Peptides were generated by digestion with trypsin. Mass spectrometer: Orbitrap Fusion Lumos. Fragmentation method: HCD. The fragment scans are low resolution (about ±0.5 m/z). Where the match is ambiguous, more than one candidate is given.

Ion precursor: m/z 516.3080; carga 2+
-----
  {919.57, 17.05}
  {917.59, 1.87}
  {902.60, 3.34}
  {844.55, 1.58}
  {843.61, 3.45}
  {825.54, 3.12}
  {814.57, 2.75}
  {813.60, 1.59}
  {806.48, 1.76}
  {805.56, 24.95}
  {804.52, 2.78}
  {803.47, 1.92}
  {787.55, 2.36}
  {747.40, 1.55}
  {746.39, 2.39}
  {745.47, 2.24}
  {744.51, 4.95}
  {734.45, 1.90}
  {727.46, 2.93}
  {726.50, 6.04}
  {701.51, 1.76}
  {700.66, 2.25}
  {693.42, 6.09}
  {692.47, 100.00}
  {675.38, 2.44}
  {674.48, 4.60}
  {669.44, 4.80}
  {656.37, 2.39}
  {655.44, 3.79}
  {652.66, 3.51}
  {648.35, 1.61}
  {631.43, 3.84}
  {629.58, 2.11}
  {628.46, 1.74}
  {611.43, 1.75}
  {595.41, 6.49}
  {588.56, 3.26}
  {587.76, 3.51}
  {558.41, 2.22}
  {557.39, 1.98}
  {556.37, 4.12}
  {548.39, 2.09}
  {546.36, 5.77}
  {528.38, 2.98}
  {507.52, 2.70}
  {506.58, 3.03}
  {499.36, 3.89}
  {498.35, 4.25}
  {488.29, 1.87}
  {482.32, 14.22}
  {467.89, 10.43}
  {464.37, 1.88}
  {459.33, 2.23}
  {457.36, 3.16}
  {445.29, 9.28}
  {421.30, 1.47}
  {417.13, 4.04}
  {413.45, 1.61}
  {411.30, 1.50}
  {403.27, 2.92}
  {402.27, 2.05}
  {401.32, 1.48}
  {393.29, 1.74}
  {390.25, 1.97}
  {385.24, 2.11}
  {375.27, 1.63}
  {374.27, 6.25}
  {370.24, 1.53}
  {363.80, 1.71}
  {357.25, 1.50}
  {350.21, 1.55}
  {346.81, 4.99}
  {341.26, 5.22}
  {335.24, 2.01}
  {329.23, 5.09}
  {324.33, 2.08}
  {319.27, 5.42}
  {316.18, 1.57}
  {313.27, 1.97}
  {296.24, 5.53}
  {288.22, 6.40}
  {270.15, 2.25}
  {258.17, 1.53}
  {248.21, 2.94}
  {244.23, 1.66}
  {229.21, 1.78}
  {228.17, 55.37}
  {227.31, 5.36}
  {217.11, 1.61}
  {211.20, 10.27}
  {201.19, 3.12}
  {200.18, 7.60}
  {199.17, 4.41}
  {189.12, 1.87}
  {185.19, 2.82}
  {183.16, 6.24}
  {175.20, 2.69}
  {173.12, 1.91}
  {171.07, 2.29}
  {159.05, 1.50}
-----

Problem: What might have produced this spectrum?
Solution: LLLTSTDLR (confidence 99%)

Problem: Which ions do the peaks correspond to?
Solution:
y6: 692.47
y7: 805.56
y2: 288.22
y6 isotope: 693.42
b7-H2O: 726.50
b2: 227.31
b7: 744.51
y6-H2O: 674.48
a2: 199.17
b5: 528.38
b7-H2O isotope: 727.46
y1: 175.20
y7-H2O: 787.55
b7 isotope: 745.47
b6: 629.58
y7 isotope: 806.48